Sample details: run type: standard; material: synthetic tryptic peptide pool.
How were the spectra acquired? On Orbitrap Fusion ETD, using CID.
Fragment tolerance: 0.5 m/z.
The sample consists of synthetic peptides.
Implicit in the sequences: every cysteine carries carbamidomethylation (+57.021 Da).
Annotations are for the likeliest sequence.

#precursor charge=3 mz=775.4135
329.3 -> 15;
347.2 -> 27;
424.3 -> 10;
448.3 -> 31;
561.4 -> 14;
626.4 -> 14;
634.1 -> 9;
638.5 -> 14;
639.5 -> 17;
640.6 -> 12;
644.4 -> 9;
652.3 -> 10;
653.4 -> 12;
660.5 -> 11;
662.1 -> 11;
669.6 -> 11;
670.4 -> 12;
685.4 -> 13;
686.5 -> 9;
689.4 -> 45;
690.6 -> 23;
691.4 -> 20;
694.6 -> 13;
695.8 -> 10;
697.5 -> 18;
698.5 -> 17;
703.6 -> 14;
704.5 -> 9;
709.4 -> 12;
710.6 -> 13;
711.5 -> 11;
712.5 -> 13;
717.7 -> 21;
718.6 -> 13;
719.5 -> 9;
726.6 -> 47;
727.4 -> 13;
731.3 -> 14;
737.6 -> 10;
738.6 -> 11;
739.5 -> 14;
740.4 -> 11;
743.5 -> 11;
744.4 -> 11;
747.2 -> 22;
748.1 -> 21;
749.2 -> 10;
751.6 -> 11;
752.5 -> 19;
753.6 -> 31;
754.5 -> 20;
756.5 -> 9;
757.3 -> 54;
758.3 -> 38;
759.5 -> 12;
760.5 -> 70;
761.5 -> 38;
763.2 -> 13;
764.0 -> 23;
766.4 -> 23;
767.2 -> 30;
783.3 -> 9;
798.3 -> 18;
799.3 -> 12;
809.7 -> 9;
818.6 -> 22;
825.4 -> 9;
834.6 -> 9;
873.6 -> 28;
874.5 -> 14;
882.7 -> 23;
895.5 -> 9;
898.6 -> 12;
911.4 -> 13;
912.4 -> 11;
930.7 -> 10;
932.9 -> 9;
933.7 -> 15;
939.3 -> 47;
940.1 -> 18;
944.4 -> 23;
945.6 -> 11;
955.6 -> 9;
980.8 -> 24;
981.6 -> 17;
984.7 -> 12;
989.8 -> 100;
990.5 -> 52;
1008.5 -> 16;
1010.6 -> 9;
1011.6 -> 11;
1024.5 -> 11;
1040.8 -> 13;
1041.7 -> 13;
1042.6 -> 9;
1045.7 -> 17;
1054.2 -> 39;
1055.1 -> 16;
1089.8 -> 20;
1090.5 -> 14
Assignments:
- 347.2: y(3)
- 448.3: y(4)
- 561.4: y(5)
- 626.4: b(11)++
- 689.4: y(6)
- 690.6: y(6) isotope
- 726.6: b(13)++
- 760.5: y(7)
- 761.5: y(7) isotope
- 818.6: b(15)++
- 873.6: y(8)
- 874.5: y(8) isotope
- 882.7: b(16)++
- 895.5: b(8)
- 939.3: b(17)++
- 989.8: b(18)++
- 1008.5: b(9)
- 1054.2: b(19)++
- 1089.8: b(20)++
Peptide: MELAHSLLLNEEALAQITEAK
Chance of being right: 99%
Modified residues: none | Theoretical neutral mass: 2323.2093 Da | Explained intensity: 34% | Bonds covered: 11 of 20